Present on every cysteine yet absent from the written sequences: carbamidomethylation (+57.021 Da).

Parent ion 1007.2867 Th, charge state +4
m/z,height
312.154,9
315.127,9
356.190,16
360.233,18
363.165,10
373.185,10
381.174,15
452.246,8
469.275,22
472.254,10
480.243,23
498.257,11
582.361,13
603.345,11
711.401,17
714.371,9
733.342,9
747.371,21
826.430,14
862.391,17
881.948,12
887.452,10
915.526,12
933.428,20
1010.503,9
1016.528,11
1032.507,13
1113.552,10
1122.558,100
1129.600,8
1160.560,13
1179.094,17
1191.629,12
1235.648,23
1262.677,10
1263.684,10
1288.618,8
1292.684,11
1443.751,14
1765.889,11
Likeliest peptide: IQNLLETGFLEGQILIPQFVLEELQQVADASNDGKR
Chance of being right: 90%
Runners-up: none found
Modified residues: none; Precursor mass error: +1.7 ppm; Backbone bonds with an ion: 16 of 35; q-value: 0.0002; Measured neutral mass: 4025.118 Da
Marked peaks: 315.13 [int. EGQ] | 356.19 [b3] | 360.23 [y3] | 373.19 [int. PQF] | 452.25 [b4-NH3] | 469.28 [b4] | 472.25 [int. PQFV] | 582.36 [b5] | 711.40 [b6] | 747.37 [y7] | 862.39 [y8] | 933.43 [y9] | 1016.53 [b9] | 1032.51 [y10] | 1113.55 [y20-H2O 2+] | 1122.56 [y20 2+] | 1160.56 [y11] | 1179.09 [y21 2+] | 1235.65 [y22 2+] | 1288.62 [y12] | 1443.75 [b13]

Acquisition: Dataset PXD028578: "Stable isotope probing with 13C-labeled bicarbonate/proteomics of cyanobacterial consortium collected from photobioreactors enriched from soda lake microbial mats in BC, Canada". Sample source (organism): Phormidium sp. OSCR. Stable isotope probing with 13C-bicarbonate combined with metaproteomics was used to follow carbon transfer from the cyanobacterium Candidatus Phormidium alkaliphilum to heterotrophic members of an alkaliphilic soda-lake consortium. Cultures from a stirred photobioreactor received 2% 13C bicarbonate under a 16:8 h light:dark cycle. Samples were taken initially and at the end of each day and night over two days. Sample details: material: cell pellet; treatment: 13C-bicarbonate (2% 13C); setting: stirred photobioreactor, 16:8 h light:dark. The protein sample was treated with trypsin for digestion. Instrument used: Q Exactive. Fragmentation used: HCD.